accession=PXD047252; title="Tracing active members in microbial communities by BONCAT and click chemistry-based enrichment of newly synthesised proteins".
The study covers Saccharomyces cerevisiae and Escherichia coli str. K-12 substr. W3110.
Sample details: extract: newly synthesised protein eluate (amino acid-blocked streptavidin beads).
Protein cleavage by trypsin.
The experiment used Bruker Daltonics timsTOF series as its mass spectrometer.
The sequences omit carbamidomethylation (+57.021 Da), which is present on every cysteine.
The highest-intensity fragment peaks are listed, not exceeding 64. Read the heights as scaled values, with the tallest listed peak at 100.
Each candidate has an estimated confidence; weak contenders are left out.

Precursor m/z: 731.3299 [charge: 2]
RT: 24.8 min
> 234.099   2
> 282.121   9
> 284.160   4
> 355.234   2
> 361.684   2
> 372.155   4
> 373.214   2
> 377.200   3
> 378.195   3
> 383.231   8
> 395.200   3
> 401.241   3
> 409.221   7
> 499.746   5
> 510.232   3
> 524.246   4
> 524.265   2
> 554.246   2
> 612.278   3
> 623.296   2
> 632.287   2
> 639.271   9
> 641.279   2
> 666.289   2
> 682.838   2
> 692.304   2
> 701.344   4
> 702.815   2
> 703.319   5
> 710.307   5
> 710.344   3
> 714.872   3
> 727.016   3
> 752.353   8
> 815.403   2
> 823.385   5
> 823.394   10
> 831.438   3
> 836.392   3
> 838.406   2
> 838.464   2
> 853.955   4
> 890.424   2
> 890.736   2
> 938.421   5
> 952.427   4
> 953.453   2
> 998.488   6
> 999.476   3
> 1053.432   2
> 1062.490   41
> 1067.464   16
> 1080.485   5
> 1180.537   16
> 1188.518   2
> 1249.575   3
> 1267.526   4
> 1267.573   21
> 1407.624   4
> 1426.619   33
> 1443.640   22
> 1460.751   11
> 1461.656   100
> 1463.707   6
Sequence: GHSIDEALDDYAR, 0.99
Chemical formula: C61H92N18O24 | Calculated mass: 1460.6532 Da | Explained intensity: 50% | From protein: Starvation-sensing protein RspA (rspA, P38104) | Species: Escherichia coli | Observed mass: 1460.645 Da | Order not shown by the fragments: Y11-R13
Fragment assignments:
* 409.221 = y3
* 524.246 = y4
* 752.353 = y6
* 952.427 = y8
* 1067.464 = y9
* 1180.537 = y10
* 1267.573 = y11
* 702.815 = y12^2+
* 282.121 = b3
* 395.200 = b4
* 510.232 = b5
* 639.271 = b6
* 710.307 = b7
* 823.394 = b8
* 938.421 = b9
* 1053.432 = b10
* 1249.575 = y11-H2O
* 377.200 = b4-H2O
* 692.304 = b7-H2O
* 1461.656 = parent